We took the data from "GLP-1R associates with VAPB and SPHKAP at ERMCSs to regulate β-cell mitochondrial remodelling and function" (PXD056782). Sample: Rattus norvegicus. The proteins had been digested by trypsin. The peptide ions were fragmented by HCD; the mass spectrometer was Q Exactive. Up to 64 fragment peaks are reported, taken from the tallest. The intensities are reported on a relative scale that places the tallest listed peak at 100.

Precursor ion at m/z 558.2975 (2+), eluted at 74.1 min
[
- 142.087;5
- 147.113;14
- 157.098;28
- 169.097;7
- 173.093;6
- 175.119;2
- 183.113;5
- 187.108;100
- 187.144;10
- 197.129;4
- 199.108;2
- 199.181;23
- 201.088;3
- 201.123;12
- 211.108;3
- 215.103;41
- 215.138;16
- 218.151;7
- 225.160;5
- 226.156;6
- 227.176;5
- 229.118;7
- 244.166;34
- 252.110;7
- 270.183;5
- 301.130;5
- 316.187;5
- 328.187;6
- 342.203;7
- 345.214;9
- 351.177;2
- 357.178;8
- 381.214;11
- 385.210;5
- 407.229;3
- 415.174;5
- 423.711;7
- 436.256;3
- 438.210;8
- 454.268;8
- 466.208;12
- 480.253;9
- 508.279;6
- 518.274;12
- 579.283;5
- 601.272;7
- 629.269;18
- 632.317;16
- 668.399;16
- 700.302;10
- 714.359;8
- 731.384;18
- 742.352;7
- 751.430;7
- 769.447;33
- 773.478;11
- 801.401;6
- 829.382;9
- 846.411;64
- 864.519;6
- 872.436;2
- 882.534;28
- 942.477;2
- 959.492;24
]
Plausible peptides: {"(carb)-LIDVNHYAK": "good"}
Modified residues: carbamylation on the N-terminus | Monoisotopic mass: 1114.5771 Da | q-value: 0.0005 | Order not shown by the fragments: none
Peak assignments: y1 at 147.113; b1 at 157.098; y2-NH3 at 201.123; y2 at 218.151; b2 at 270.183; internal IDV at 328.187; internal VNH at 351.177; y3 at 381.214; b3 at 385.210; internal NHY at 415.174; y7++ at 423.711; internal DVNH at 466.208; y8++ at 480.253; y4 at 518.274; y5 at 632.317; y6-NH3 at 714.359; y6 at 731.384; y7-NH3 at 829.382; y7 at 846.411; y8-NH3 at 942.477; y8 at 959.492